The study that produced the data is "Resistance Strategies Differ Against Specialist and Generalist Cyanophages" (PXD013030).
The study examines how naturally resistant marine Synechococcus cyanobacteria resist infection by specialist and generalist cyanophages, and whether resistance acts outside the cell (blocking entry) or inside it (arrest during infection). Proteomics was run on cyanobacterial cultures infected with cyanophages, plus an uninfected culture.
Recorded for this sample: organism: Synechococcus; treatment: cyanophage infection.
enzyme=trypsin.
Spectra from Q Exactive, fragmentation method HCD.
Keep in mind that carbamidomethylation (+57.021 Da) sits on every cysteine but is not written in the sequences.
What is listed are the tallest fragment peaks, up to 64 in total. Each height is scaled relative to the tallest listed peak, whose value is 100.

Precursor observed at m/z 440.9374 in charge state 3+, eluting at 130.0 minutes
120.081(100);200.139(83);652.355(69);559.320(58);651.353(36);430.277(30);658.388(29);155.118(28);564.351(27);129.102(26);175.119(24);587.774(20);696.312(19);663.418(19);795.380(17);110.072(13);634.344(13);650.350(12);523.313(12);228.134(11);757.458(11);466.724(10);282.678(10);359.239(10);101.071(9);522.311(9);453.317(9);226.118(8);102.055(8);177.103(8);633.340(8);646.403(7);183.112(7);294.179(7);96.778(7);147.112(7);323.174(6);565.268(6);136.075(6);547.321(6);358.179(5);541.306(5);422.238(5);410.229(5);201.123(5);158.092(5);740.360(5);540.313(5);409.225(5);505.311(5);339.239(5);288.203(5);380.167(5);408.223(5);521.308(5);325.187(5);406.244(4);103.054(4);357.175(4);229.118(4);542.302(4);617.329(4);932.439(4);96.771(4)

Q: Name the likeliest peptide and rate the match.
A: KLPPQVVEAALR
Assignment confidence: confident
Other candidates: nothing close

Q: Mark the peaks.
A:
- 101.071: Imm-Q
- 102.055: Imm-E
- 158.092: y1-NH3
- 175.119: y1
- 282.678: b5++
- 288.203: y2
- 325.187: internal-PQV
- 339.239: b3
- 359.239: y3
- 422.238: internal-PPQV
- 430.277: y4
- 521.308: internal-PPQVV
- 540.313: y10++
- 541.306: y5-H2O
- 547.321: b5-NH3
- 559.320: y5
- 564.351: b5
- 650.350: internal-PPQVVE
- 658.388: y6
- 663.418: b6
- 757.458: y7

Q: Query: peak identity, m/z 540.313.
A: Peak m/z 540.313 -> y10++: the last 10 residues (PPQVVEAALR), charge 2+.

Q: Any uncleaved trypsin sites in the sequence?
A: Yes, 1: after K1.